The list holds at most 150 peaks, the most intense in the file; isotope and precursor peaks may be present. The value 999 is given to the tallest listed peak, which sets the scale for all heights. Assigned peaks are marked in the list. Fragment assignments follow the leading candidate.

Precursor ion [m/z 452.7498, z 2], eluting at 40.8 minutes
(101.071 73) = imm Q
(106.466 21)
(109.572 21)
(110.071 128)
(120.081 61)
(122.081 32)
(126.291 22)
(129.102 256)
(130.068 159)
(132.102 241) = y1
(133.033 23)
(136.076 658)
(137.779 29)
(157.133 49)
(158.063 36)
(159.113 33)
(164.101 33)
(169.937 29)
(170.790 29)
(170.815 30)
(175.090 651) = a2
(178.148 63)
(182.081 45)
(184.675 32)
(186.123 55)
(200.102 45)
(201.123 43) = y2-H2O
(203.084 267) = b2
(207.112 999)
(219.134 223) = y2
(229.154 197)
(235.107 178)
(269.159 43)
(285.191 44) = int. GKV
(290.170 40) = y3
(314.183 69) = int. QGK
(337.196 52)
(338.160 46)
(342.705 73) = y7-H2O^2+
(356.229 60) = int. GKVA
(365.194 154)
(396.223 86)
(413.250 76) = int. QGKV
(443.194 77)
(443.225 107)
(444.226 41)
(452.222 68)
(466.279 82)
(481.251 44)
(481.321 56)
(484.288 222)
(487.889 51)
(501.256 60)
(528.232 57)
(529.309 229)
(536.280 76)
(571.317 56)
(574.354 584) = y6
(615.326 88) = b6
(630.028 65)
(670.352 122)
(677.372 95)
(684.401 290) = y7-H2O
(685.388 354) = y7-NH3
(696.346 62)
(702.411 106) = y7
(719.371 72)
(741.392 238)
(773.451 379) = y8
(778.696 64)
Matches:
#1 MAQGKVASL | 0.99
Error: +0.3 ppm
Share of listed intensity explained: 40%
Bonds covered: 6 of 8
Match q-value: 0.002
Source protein: Protein arginine methyltransferase NDUFAF7, mitochondrial (NDUFAF7, Q7L592)
Neutral mass: 903.485 Da
Residues the ladder does not order: G4-V6

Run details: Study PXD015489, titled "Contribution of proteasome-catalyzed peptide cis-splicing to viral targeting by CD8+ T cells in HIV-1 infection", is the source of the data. organism=Homo sapiens. Sample conditions: strain: CD4.221 HLA-C*03:03 transfectant; material: B cell line cells; treatment: HIV-1 NL4-3 infection; extract: HLA class I-bound peptides (W6/32 immunoprecipitation). No protease step here; the peptides were measured undigested. The instrument in this experiment was Orbitrap Fusion Lumos.